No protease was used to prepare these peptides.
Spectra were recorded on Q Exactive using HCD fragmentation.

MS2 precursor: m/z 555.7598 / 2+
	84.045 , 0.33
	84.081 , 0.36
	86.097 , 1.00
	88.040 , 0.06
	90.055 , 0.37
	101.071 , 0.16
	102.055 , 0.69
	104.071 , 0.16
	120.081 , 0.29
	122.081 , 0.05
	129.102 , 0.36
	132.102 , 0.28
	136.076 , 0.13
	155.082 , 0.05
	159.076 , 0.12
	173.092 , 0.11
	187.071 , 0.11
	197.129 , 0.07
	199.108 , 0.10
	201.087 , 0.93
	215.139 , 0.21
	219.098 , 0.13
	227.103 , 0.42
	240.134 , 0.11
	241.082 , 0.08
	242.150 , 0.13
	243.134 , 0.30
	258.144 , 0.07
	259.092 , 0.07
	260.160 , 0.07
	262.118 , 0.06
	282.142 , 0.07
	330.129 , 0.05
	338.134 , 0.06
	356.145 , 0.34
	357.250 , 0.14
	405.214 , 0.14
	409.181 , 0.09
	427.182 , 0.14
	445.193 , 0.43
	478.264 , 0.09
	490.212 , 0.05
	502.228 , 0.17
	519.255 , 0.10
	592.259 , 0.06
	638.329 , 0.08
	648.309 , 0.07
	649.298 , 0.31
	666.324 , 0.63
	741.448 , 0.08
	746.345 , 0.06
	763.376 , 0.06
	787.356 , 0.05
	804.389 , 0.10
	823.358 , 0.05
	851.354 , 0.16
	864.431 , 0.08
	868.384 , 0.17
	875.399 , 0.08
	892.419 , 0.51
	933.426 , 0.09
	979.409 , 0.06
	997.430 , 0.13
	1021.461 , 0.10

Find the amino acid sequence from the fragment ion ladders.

The neutral mass of the precursor (m/z 555.7598, 2+) is 1109.505 Da.

y ions, from the C-terminus, starting at water plus a proton (19.018):
y1 90.055: +71.037 = A
y2 219.098: +129.043 = E
y4 445.193: +226.095 = a gap, perhaps E + P
y5 592.259: +147.066 = F
Delta (MH+ - last y): 518.25 = a gap of unknown composition

Here is the b series, read from the N-terminus and starting from a proton (1.007):
b2 258.144: +257.137 = a gap, perhaps E + K, or R + T
b3 405.214: +147.070 = F
b4 519.255: +114.041 = N
b5 666.324: +147.069 = F
b6 763.376: +97.052 = P
b7 892.419: +129.043 = E
b8 1021.461: +129.042 = E
Subtract the last b ion from the whole peptide (MH+, less water): 71.04 = A

These singly charged ions give only part of the sequence: {257.137}FNFPEEA.

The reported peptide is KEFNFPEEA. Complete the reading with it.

257.137 Da is KE, whose residues add up to 257.138.
Whole peptide: calculated 1109.503 Da, measured 1109.505.

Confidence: 99%
Labelled peaks: y2-H2O+ at 201.087, imm E at 102.055, b5+ at 666.324, b7+ at 892.419, y4+ at 445.193, y1+ at 90.055, imm K-NH3 at 84.081, int. PEE at 356.145, imm E-H2O at 84.045, b5-NH3+ at 649.298, imm F at 120.081, b4-NH3+ at 502.228, b3+ at 405.214, y4-H2O+ at 427.182, y2+ at 219.098, b2-H2O+ at 240.134, b8+ at 1021.461, b4+ at 519.255, a5+ at 638.329, b7-NH3+ at 875.399, b2+ at 258.144, b5-H2O+ at 648.309, b6-NH3+ at 746.345, int. PEE-H2O at 338.134, b6+ at 763.376, y5+ at 592.259, y3-H2O+ at 330.129